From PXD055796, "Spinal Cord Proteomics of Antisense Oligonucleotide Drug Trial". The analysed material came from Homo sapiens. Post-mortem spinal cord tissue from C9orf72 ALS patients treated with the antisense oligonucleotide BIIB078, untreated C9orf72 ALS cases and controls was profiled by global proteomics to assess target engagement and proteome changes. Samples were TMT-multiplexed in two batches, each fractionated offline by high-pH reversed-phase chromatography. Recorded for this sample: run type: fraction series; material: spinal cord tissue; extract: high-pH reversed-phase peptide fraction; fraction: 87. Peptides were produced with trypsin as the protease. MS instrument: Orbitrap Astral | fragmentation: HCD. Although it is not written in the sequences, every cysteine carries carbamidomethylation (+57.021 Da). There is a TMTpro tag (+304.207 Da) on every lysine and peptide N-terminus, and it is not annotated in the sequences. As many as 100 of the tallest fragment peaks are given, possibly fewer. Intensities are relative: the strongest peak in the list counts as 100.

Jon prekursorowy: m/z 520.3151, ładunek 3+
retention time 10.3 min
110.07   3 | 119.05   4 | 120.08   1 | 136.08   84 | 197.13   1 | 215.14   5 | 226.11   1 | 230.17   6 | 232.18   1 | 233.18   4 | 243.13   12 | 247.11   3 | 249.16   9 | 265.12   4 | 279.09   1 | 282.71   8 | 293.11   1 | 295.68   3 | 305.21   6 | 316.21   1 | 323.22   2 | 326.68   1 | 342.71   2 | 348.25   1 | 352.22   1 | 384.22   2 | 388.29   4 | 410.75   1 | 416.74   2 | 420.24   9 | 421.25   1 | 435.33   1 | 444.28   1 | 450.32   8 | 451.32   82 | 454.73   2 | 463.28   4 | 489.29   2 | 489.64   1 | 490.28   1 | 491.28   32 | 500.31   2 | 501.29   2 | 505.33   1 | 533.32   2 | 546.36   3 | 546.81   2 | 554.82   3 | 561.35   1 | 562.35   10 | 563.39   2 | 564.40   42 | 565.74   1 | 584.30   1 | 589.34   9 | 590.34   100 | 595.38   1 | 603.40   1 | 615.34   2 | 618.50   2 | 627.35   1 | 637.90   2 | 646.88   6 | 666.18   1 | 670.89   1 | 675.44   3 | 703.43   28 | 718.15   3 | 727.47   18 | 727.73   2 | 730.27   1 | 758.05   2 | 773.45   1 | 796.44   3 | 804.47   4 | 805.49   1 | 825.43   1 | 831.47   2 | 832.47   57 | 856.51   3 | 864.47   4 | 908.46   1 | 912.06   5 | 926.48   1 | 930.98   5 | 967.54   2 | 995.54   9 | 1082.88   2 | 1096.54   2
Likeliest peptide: DAVLEYLK 0.99
Modified residues: only the fixed ones
Elemental formula: C60[13C]14H121N11[15N]4O20
Precursor mass error: -1.8 ppm
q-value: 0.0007
Protein: Moesin (MSN, P26038)
Observed mass: 1557.923 Da
Peptide ends: one end was not made by the enzyme
Assigned peaks: 136.08 [Y immonium], 215.14 [int(LE-CO)], 243.13 [int(LE)], 265.12 [int(EY-CO)], 282.71 [y2++], 293.11 [int(EY)], 305.21 [whole tag], 420.24 [b1], 451.32 [y1], 463.28 [a2], 491.28 [b2], 561.35 [y7-H2O++], 562.35 [a3], 564.40 [y2], 590.34 [b3], 675.44 [a4], 703.43 [b4], 727.47 [y3], 832.47 [b5], 856.51 [y4], 967.54 [a6], 995.54 [b6]